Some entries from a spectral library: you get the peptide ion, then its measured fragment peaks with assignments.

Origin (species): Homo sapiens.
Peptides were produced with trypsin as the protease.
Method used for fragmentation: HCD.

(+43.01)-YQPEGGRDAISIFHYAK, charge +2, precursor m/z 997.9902
{"mz": 110.071, "i": 999} Imm-H
{"mz": 120.081, "i": 267} Imm-F
{"mz": 129.102, "i": 132} y1-H2O
{"mz": 136.076, "i": 209} Imm-Y
{"mz": 147.113, "i": 156} y1
{"mz": 179.081, "i": 156} a1
{"mz": 181.097, "i": 117}
{"mz": 207.076, "i": 117} b1
{"mz": 218.149, "i": 167} y2
{"mz": 257.140, "i": 111} int(FH-CO)
{"mz": 273.134, "i": 190} int(HY-CO)
{"mz": 285.134, "i": 159} int(FH)
{"mz": 292.129, "i": 211}
{"mz": 301.129, "i": 325} int(HY)
{"mz": 335.134, "i": 219} b2
{"mz": 354.155, "i": 88}
{"mz": 372.166, "i": 72} int(HYA)
{"mz": 381.213, "i": 623} y3
{"mz": 404.224, "i": 88}
{"mz": 448.197, "i": 133} int(FHY)
{"mz": 518.271, "i": 299} y4
{"mz": 600.276, "i": 107} b11-H2O^2+
{"mz": 640.821, "i": 83}
{"mz": 656.812, "i": 54} b12-H2O^2+
{"mz": 665.341, "i": 230} y5
{"mz": 717.875, "i": 69} y13^2+
{"mz": 772.380, "i": 71}
{"mz": 786.382, "i": 123}
{"mz": 793.892, "i": 75}
{"mz": 799.873, "i": 63}
{"mz": 807.884, "i": 213} b14^2+
{"mz": 830.924, "i": 132} y15^2+
{"mz": 865.395, "i": 80}
{"mz": 875.417, "i": 69}
{"mz": 889.420, "i": 122} b15^2+
{"mz": 894.941, "i": 56}
{"mz": 925.431, "i": 83}
{"mz": 946.402, "i": 117} b8
{"mz": 976.483, "i": 261}
{"mz": 989.473, "i": 132} precursor-NH3^2+
{"mz": 1017.436, "i": 68} b9
{"mz": 1102.512, "i": 56}
{"mz": 1130.521, "i": 116} b10
{"mz": 1143.576, "i": 149}
{"mz": 1144.561, "i": 60}
{"mz": 1199.549, "i": 96} b11-H2O
{"mz": 1217.552, "i": 228} b11
{"mz": 1280.639, "i": 99}
{"mz": 1285.598, "i": 54}
{"mz": 1287.629, "i": 66}
{"mz": 1302.643, "i": 165} a12
{"mz": 1330.636, "i": 420} b12
{"mz": 1406.713, "i": 79}
{"mz": 1432.657, "i": 74}
{"mz": 1434.700, "i": 190}
{"mz": 1449.710, "i": 316} a13
{"mz": 1460.681, "i": 161} b13-NH3
{"mz": 1461.649, "i": 107}
{"mz": 1477.705, "i": 856} b13
{"mz": 1477.858, "i": 55}
{"mz": 1586.765, "i": 65} a14
{"mz": 1614.761, "i": 149} b14
{"mz": 1643.815, "i": 76} y15-NH3
{"mz": 1660.839, "i": 178} y15
Reliability: confident